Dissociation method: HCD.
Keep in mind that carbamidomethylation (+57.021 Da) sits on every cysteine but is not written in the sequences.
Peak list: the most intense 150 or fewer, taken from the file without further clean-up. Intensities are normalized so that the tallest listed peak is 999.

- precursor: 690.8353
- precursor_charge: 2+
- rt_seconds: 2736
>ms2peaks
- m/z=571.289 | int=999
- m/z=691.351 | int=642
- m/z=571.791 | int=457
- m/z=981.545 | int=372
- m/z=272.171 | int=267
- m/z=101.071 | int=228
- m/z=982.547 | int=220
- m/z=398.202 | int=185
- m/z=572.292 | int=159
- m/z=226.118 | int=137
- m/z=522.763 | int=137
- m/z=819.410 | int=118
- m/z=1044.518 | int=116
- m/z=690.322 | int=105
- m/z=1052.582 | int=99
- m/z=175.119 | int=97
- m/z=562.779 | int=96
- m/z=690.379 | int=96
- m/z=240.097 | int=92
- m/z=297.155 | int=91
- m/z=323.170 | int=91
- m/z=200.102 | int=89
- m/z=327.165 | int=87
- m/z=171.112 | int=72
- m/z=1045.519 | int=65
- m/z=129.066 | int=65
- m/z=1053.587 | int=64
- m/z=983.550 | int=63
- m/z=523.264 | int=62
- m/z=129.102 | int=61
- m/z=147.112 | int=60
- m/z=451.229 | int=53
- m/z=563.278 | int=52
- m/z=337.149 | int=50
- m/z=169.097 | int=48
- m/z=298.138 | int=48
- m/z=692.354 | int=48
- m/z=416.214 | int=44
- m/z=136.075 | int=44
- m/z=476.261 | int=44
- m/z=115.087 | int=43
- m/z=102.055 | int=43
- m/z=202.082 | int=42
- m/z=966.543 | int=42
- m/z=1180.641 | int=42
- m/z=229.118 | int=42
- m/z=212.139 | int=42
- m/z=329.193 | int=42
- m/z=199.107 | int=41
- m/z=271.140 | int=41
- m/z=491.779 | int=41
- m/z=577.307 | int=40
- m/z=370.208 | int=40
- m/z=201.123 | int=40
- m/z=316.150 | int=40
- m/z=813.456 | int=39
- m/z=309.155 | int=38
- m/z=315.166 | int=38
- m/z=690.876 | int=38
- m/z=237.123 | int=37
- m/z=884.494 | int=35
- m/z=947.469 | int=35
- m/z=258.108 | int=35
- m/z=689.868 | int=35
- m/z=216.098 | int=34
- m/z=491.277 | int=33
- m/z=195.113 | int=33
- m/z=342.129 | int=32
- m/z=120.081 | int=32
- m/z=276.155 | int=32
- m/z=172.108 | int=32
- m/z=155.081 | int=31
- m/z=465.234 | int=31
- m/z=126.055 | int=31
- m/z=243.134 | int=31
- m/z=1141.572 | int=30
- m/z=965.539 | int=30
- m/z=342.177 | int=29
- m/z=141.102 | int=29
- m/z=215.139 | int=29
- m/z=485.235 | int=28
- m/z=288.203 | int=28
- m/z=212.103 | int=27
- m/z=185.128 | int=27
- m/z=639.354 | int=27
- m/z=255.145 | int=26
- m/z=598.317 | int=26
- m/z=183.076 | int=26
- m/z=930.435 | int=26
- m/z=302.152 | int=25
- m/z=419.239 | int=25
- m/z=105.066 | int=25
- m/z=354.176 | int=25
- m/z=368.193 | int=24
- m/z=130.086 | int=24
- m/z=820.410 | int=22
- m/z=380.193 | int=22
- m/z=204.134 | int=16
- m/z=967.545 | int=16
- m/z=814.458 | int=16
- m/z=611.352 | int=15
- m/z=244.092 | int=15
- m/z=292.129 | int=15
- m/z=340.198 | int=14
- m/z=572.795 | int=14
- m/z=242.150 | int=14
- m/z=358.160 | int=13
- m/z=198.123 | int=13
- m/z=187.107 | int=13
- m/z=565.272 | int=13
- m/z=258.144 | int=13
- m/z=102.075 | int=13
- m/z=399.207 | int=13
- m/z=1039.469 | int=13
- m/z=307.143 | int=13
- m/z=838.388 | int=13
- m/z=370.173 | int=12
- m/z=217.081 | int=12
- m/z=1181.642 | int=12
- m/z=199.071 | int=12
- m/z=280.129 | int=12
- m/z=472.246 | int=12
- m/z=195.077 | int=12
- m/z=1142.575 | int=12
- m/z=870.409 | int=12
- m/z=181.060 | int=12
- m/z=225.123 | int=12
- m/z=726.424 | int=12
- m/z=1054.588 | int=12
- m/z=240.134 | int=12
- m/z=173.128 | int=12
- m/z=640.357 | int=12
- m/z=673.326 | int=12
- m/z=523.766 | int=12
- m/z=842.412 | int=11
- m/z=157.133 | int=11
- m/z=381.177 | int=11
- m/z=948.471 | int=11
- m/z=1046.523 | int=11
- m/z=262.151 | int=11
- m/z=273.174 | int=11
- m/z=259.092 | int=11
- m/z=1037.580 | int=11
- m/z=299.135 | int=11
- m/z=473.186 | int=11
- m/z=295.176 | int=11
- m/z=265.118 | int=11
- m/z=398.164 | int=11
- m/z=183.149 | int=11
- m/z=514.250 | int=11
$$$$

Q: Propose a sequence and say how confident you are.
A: [Gln->pyro-Glu]-QQPPQQNTGFPR
ID confidence: 0.99

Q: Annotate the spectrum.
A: 101.071 is imm Q, 102.075 is imm Q isotope, 120.081 is imm F, 175.119 is y1, 212.103 is a2, 240.097 is b2, 255.145 is y2-17, 272.171 is y2, 273.174 is y2 isotope, 309.155 is a3, 323.170 is internal QPP, 337.149 is b3, 354.176 is internal PQQ, 419.239 is y3, 451.229 is internal QPPQ, 465.234 is y8-18^2, 476.261 is y4, 514.250 is y9-17^2, 522.763 is y9^2, 523.264 is y9^2 isotope, 523.766 is y9^2 2nd isotope, 562.779 is y10-17^2, 563.278 is y10-17^2 isotope, 565.272 is internal PPQQN, 571.289 is y10^2, 571.791 is y10^2 isotope, 572.292 is y10^2 2nd isotope, 572.795 is y10^2 3rd isotope, 577.307 is y5, 819.410 is y7, 820.410 is y7 isotope, 930.435 is y8-17, 947.469 is y8, 948.471 is y8 isotope, 1044.518 is y9, 1045.519 is y9 isotope, 1046.523 is y9 2nd isotope, 1141.572 is y10, 1142.575 is y10 isotope